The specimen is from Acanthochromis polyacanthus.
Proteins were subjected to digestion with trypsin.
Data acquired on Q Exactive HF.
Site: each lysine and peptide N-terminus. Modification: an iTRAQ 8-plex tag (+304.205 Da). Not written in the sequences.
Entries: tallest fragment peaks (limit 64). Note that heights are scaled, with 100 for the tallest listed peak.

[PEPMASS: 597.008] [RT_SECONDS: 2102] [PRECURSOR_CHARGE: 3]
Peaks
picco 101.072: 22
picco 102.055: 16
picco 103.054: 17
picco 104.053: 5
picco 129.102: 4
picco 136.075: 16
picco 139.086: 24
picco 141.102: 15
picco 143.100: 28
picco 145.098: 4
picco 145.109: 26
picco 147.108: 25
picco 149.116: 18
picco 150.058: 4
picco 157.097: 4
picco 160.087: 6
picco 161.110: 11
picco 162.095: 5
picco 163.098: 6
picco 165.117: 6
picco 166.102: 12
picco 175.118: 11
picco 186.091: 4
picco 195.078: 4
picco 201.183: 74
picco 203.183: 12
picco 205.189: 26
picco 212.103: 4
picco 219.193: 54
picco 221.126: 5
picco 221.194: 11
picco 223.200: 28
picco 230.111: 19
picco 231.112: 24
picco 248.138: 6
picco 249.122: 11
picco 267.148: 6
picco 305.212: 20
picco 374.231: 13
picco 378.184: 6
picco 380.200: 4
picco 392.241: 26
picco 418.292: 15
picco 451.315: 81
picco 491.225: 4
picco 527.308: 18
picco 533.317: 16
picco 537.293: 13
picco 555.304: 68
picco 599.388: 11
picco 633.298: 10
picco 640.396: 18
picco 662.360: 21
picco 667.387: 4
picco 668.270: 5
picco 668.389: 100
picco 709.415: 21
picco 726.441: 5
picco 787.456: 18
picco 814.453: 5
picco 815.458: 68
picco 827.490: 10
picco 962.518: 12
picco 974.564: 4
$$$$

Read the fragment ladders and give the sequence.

With m/z 597.008 and charge 3+, the precursor has a neutral mass of 1788.002 Da.

Here is the y series, read from the C-terminus and starting from water plus a proton (19.018):
y1 451.315: +432.297 = K(+304.21)
y3 726.441: +275.126 = tentatively F + Q, order unknown
y4 827.490: +101.049 = T
y5 974.564: +147.074 = F
Intact peptide (MH+) less the final y ion: 814.45 = an unresolved gap

b series | from N-terminus | start H+ (1.007):
b1 392.241: +391.234 = S with the terminal +304.21
b2 555.304: +163.063 = Y
b3 668.389: +113.085 = L/I
b4 815.458: +147.069 = F
b5 962.518: +147.060 = F

What the steps support is SYLFFT<275.126>K; they leave the rest open. L = Leu or Ile.

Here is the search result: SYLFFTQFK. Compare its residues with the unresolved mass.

- QF: calculated 275.127, observed 275.126
Total: 1788.007 Da calculated, 1788.002 Da from the precursor.

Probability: 0.99
Fragment assignments: 451.315: y1, 726.441: y3, 827.490: y4, 974.564: y5, 392.241: b1, 555.304: b2, 668.389: b3, 815.458: b4, 962.518: b5, 709.415: y3-NH3, 537.293: b2-H2O, 527.308: a2, 640.396: a3, 787.456: a4, 101.072: imm(Q), 136.075: imm(Y), 305.212: whole tag